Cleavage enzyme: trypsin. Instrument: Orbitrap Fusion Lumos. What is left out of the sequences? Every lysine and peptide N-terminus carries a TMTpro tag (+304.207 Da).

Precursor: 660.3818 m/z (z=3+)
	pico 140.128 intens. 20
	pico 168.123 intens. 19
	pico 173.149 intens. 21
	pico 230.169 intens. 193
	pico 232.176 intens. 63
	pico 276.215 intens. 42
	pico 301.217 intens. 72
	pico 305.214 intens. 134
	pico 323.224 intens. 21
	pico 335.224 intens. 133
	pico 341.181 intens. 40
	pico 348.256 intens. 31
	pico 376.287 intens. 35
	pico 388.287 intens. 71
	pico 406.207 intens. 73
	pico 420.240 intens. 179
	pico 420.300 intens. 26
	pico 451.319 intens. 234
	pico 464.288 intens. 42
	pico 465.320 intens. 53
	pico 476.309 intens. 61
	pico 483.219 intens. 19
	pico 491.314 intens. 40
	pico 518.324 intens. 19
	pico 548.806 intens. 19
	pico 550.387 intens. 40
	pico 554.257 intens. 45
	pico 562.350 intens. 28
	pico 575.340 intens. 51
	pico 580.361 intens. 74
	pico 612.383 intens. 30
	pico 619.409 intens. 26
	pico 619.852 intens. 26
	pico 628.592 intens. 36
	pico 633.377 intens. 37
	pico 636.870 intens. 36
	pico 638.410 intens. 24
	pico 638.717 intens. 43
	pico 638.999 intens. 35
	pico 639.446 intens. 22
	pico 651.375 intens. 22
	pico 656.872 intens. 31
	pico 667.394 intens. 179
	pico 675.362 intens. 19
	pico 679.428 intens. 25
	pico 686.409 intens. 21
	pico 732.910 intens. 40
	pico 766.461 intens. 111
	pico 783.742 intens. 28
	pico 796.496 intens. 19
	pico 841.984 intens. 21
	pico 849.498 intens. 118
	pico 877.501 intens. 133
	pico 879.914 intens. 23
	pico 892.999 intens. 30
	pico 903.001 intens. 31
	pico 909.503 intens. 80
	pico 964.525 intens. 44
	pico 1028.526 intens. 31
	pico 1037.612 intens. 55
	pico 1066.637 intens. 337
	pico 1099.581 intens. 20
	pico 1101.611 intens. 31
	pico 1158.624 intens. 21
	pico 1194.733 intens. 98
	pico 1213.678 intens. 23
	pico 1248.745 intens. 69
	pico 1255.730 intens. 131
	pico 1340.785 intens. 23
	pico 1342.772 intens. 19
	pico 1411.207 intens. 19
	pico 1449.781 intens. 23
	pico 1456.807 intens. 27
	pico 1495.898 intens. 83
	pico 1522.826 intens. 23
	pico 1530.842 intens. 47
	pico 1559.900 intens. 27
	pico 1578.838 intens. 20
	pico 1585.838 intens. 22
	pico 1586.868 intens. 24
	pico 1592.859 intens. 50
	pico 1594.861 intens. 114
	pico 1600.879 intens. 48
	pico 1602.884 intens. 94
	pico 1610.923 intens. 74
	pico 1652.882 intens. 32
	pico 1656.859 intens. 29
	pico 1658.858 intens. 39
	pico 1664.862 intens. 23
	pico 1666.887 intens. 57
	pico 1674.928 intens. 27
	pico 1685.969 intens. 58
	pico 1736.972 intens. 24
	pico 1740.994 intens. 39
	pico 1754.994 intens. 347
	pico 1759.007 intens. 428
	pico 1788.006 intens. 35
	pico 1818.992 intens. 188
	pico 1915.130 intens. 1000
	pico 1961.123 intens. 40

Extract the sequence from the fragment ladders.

A neutral mass of 1978.124 Da follows from the precursor at m/z 660.3818 with charge 3+.

y ladder as read from the C-terminus, with water plus a proton (19.018) as the base:
y1 451.319: +432.301 = K(+304.21)
y2 580.361: +129.042 = E
y3 667.394: +87.033 = S
y4 766.461: +99.067 = V
y6 1028.526: +262.065 = maybe D + M(+15.99), or M + M; order not shown
y8 1559.900: +531.374 = maybe K(+304.21) + V; order not shown
Remainder from the last y ion to MH+: 419.23 = D with the terminal +304.21

From the N-terminus, the b series, with one proton (1.007) as its origin:
b1 420.240: +419.233 = D with the terminal +304.21
b(n) 1066.637: +646.397 = an unresolved gap
b(n) 1213.678: +147.041 = M(+15.99)

From b 1066.637, y 1028.526 and the neutral mass: 115.02 = D

Combined: D(531.374 Da)DM(ox)VSEK. These steps give only the mass of each gap.

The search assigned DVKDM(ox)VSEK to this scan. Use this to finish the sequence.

Gap 531.374 -> VK(tmtpro) (531.371)
The peptide's calculated mass is 1978.123 Da.

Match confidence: secure, 99%
Identified fragments: 451.319 = y1 | 580.361 = y2 | 667.394 = y3 | 766.461 = y4 | 1028.526 = y6 | 1559.900 = y8 | 420.240 = b1 | 476.309 = b3(2+) | 1066.637 = b4 | 1213.678 = b5 | 656.872 = b6(2+) | 562.350 = y2-H2O | 849.498 = y5-CH4SO | 964.525 = y6-CH4SO | 1495.898 = y8-CH4SO | 1248.745 = b6-CH4SO | 491.314 = a2 | 305.214 = cleaved tag